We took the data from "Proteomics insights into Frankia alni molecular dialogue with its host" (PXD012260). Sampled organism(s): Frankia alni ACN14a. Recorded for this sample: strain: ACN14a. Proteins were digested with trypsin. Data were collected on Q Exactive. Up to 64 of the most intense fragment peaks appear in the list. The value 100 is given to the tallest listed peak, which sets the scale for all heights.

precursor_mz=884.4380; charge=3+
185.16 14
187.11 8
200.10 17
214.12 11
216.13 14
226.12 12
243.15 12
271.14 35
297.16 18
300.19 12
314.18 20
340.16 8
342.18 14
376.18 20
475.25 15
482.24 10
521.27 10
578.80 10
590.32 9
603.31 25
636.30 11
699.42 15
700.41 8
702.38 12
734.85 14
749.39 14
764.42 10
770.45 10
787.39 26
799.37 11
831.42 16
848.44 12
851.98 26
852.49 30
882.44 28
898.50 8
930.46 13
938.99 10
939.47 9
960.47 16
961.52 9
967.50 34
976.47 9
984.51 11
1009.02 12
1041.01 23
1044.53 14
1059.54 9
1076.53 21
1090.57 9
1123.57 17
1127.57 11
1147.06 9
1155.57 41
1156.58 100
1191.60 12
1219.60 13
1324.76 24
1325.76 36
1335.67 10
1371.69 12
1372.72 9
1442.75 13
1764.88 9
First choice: AAAGAGTAM[Oxidation]GLSSFASKPVEEVGAVNDK
How sure: 99%
Mods: oxidation on M9
Elemental formula: C112H183N31O41S
Theoretical neutral mass: 2650.2908 Da
Precursor mass error: +0.5 ppm
Share of listed intensity explained: 56%
Cleavages seen: 18 of 27
Species: Frankia alni
Order not fixed by the main ion series: G6-T7, S12-F14, S16-K17, G23-A24, N26-K28
Fragment annotation:
| m/z | ion |
|---|---|
| 376.18 | y3 |
| 475.25 | y4 |
| 603.31 | y6 |
| 702.38 | y7 |
| 831.42 | y8 |
| 960.47 | y9 |
| 1059.54 | y10 |
| 1156.58 | y11 |
| 578.80 | y11 2+ |
| 1371.69 | y13 |
| 1442.75 | y14 |
| 882.44 | y17 2+ |
| 938.99 | y18 2+ |
| 967.50 | y19 2+ |
| 1041.01 | y20 2+ |
| 1076.53 | y21 2+ |
| 1155.57 | y23 2+ |
| 1219.60 | y25 2+ |
| 214.12 | b3 |
| 271.14 | b4 |
| 342.18 | b5 |
| 930.46 | y18-NH3 2+ |
| 1009.02 | y20-CH4SO 2+ |
| 1044.53 | y21-CH4SO 2+ |
| 1123.57 | y23-CH4SO 2+ |
| 1147.06 | y23-NH3 2+ |
| 482.24 | b7-H2O |
| 243.15 | a4 |
| 200.10 | internal-AAG |
| 216.13 | internal-SK |